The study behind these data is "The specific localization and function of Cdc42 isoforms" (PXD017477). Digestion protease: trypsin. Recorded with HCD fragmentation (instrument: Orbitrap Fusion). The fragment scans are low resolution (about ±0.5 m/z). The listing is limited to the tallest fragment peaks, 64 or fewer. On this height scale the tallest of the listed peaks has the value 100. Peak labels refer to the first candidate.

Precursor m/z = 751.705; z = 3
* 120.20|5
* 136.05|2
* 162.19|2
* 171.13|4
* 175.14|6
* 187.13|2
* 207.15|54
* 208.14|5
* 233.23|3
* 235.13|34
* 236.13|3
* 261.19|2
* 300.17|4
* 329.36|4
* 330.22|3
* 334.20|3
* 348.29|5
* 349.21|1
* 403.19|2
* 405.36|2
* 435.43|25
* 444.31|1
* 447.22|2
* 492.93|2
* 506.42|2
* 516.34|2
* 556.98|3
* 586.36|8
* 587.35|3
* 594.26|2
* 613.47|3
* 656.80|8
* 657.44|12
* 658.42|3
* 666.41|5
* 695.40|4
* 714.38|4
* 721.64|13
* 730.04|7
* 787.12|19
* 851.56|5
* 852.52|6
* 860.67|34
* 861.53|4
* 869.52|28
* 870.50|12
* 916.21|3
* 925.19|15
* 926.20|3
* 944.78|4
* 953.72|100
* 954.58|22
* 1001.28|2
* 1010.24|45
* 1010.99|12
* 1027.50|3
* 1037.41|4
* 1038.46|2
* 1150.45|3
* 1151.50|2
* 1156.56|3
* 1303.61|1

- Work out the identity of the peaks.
  175.14 (y1), 657.44 (y5), 329.36 (y5 2+), 869.52 (y7), 435.43 (y7 2+), 492.93 (y8 2+), 556.98 (y9 2+), 613.47 (y10 2+), 656.80 (y11 2+), 721.64 (y12 2+), 787.12 (y13 2+), 860.67 (y14 2+), 925.19 (y15 2+), 953.72 (y16 2+), 1010.24 (y17 2+), 235.13 (b2), 348.29 (b3), 852.52 (y7-NH3), 516.34 (b5-H2O), 207.15 (a2), 120.20 (imm F), 658.42 (y5 13C), 870.50 (y7 13C)

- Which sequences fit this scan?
  SFIGEFMESLQDPDLNVRR, firm, 99%